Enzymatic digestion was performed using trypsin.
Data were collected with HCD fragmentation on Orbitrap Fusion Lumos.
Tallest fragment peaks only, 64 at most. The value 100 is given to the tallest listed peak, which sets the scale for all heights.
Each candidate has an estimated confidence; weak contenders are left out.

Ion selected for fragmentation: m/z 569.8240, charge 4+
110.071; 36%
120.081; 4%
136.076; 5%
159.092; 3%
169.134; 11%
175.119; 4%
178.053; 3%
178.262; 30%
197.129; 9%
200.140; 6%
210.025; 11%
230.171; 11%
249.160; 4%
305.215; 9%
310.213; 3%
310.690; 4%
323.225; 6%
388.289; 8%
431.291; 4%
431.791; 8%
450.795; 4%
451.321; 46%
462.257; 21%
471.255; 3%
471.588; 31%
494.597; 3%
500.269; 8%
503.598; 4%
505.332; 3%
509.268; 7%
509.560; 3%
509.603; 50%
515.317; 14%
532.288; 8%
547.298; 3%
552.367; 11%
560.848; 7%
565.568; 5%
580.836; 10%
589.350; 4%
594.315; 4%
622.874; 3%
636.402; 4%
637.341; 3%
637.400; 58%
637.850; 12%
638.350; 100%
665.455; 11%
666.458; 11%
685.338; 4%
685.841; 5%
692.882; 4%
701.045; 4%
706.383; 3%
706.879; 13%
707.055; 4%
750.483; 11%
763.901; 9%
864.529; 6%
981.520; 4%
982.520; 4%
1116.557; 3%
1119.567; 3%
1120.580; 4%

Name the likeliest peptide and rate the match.
(+304.21)-K(+304.21)YEMDHNIWK(+304.21)
Confidence in the match: 99%
Next best: none

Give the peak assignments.
638.350 → b5(2+)
637.400 → y2
509.603 → b7(3+)
451.321 → y1
110.071 → immonium H
471.588 → b6(3+)
515.317 → b3(2+)
706.879 → b6(2+)
750.483 → y3
580.836 → b4(2+)
305.215 → cleaved tag
763.901 → b7(2+)
864.529 → y4
565.568 → p-NH3(4+)
136.076 → immonium Y
310.690 → y2-NH3(2+)
450.795 → b2(2+)
547.298 → b8(3+)
159.092 → immonium W

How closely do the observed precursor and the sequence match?
The calculated m/z equals 569.8224; accordingly, the error equals +2.8 ppm.

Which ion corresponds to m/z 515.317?
The m/z 515.317 peak is b3(2+), meaning the first 3 residues (KYE), charge 2+.

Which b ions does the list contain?
b2, b3, b4, b5, b6, b7 and b8.

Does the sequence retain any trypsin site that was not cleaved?
The number of missed sites is 1: after K1.